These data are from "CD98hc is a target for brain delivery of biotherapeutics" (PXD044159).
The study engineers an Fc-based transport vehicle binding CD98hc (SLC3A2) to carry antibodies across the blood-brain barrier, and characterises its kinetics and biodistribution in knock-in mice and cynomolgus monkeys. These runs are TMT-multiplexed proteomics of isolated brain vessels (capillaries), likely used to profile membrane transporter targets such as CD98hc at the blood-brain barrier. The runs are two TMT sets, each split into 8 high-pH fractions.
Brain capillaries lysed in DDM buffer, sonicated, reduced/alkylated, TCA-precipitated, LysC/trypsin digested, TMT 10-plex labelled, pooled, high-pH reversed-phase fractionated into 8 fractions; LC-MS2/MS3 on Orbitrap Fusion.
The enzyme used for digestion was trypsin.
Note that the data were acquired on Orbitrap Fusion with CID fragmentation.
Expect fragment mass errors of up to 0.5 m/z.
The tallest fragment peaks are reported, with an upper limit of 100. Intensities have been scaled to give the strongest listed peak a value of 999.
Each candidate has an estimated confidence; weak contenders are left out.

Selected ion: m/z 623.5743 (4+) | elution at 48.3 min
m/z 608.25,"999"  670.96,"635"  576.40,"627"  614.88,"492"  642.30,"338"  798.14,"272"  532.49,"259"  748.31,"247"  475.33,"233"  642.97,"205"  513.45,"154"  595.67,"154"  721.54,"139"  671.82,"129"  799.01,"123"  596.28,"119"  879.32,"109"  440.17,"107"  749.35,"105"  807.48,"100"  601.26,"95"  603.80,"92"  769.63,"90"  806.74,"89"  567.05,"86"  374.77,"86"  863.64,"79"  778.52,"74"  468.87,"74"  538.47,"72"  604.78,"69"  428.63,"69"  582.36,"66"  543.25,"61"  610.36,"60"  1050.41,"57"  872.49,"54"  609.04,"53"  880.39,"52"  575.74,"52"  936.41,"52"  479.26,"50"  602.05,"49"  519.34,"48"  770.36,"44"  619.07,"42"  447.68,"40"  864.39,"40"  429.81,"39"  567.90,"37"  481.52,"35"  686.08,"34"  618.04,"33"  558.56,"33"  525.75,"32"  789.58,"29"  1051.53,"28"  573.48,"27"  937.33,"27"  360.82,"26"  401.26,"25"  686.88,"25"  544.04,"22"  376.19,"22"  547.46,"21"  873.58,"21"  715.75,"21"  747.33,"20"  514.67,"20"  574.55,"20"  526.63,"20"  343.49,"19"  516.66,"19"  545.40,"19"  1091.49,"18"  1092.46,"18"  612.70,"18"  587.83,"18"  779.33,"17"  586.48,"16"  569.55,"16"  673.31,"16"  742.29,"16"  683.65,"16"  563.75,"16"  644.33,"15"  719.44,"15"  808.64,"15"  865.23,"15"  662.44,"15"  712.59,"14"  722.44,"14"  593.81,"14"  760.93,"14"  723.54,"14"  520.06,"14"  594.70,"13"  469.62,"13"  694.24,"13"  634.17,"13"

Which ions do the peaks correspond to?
{"b5 2+": 374.77, "y1": 376.19, "b6 2+": 440.17, "b10-H2O 2+": 595.67, "b4": 601.26, "y11 2+": 642.30, "y12 2+": 670.96, "y13 2+": 721.54, "b5": 748.31, "b5 isotope": 749.35, "y14 2+": 778.52, "y15 2+": 806.74, "y16 2+": 872.49, "b6": 879.32, "b6 isotope": 880.39, "b7": 936.41, "b7 isotope": 937.33, "b8": 1050.41, "b8 isotope": 1051.53}

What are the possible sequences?
[+229.1629]-GEQGFMGNTGPTGAVGDRGPK[+229.1629] 99%

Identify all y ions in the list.
y1, y11, y12, y13, y14, y15 and y16.

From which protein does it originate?
Collagen alpha-2(IV) chain (COL4A2, P08572), residues 1350 to 1370.

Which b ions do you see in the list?
b4, b5, b6, b7 and b8.